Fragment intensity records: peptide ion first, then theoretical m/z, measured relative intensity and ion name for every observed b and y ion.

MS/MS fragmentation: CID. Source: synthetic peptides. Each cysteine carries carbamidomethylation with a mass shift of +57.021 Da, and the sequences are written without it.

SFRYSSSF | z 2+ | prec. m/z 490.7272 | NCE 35
166.086	67 = y1
235.108	14 = b2
253.118	36 = y2
321.156	3 = b5^2
340.150	6 = y3
364.672	4 = b6^2
373.677	5 = y6^2
391.209	28 = b3
408.188	83 = b7^2
427.182	13 = y4
447.211	15 = y7^2
554.272	9 = b4
590.246	10 = y5
641.304	25 = b5
728.336	41 = b6
746.347	18 = y6
815.368	100 = b7

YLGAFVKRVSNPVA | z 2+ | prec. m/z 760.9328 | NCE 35
277.155	5 = b2
286.176	10 = y3
334.176	7 = b3
400.219	3 = y4
405.213	6 = b4
468.277	5 = b8^2
485.296	5 = y9^2
487.251	3 = y5
517.811	7 = b9^2
552.282	5 = b5
558.830	16 = y10^2
561.327	16 = b10^2
586.320	3 = y6
594.348	7 = y11^2
618.348	22 = b11^2
622.859	36 = y12^2
651.350	12 = b6
666.875	14 = b12^2
679.401	9 = y13^2
716.409	66 = b13^2
742.421	100 = y7
779.445	2 = b7
870.516	17 = y8
935.546	10 = b8
969.584	18 = y9
1034.615	10 = b9
1116.652	16 = y10
1121.647	14 = b10
1187.690	2 = y11
1235.690	34 = b11
1244.711	8 = y12

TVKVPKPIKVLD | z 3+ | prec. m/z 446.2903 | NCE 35
134.045	2 = y1
201.123	15 = b2
247.129	11 = y2
327.221	12 = b6^2
329.218	6 = b3
342.718	100 = y6^2
346.197	1 = y3
375.747	5 = b7^2
406.766	7 = y7^2
428.287	56 = b4
432.289	33 = b8^2
455.292	10 = y8^2
474.292	7 = y4
496.337	5 = b9^2
504.826	11 = y9^2
525.340	15 = b5
545.871	15 = b10^2
568.874	87 = y10^2
587.376	10 = y5
602.413	26 = b11^2
618.408	5 = y11^2
653.434	11 = b6
684.429	57 = y6
909.577	7 = y8

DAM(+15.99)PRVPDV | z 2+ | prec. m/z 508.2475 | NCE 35
187.071	3 = b2
233.113	1 = y2
330.166	34 = y3
334.107	18 = b3
392.195	7 = b7^2
415.215	55 = y7^2
429.234	4 = y4
431.159	1 = b4
449.708	19 = b8^2
450.734	17 = y8^2
585.336	1 = y5
587.261	3 = b5
682.388	100 = y6
686.329	43 = b6
829.424	5 = y7
898.409	6 = b8

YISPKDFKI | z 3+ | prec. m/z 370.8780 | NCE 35
277.155	17 = b2
352.684	8 = b6^2
407.265	8 = y3
417.740	100 = y7^2
474.282	42 = y8^2

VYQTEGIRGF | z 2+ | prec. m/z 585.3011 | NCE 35
223.108	14 = y2
263.139	29 = b2
379.209	90 = y3
391.198	29 = b3
454.235	49 = y8^2
474.251	22 = b8^2
492.293	28 = y4
502.762	18 = b9^2
535.767	21 = y9^2
549.314	100 = y5
621.288	32 = b5
678.357	38 = y6
779.405	89 = y7
791.393	29 = b7
907.463	64 = y8
947.495	32 = b8
1004.516	6 = b9
1070.526	3 = y9